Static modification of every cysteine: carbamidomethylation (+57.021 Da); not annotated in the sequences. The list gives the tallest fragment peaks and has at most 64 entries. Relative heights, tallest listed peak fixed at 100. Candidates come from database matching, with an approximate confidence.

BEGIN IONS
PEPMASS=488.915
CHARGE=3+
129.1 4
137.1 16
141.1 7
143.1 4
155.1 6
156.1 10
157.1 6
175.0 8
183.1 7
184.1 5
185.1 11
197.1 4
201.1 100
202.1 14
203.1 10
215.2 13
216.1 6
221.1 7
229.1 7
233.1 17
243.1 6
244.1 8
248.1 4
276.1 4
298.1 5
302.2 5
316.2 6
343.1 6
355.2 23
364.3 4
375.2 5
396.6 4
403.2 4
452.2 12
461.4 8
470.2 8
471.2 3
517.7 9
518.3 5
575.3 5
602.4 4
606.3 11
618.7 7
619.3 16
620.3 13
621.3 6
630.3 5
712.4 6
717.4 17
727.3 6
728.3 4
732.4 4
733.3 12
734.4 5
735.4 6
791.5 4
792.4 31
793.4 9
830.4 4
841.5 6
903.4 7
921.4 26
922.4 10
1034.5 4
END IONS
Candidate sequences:
* DISDIEGEK[Label:13C(6)15N(2)]DGIR[Label:13C(6)15N(4)], 99%
Modifications: a heavy SILAC label on K9 and a heavy SILAC label on R13
Theoretical neutral mass: 1463.7223 Da
Explained intensity: 53%
Protein: Hexokinase-2 (HK2, P52789)
Location: 338-350
Taxon: Homo sapiens
Order not shown by the fragments: D1-I2, G11-I12
Peak annotations:
  185.1 y(1)
  201.1 a(2)
  229.1 b(2)
  316.2 b(3)
  355.2 y(3)
  396.6 y(7)²⁺
  452.2 y(4)-H2O or y(8)-H2O²⁺
  461.4 y(8)²⁺
  470.2 y(4)
  517.7 y(9)²⁺
  606.3 y(5)
  619.3 y(11)²⁺
  717.4 y(6)-H2O
  735.4 y(6)
  792.4 y(7)
  793.4 y(7) iso1
  903.4 y(8)-H2O
  921.4 y(8)
  922.4 y(8) iso1
  1034.5 y(9)

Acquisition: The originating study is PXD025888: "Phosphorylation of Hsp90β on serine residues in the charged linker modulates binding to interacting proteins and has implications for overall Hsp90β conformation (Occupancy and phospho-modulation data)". The sample originates from Homo sapiens. The instrument was Orbitrap Fusion. Fragment masses are of low resolution, good to about 0.5 m/z.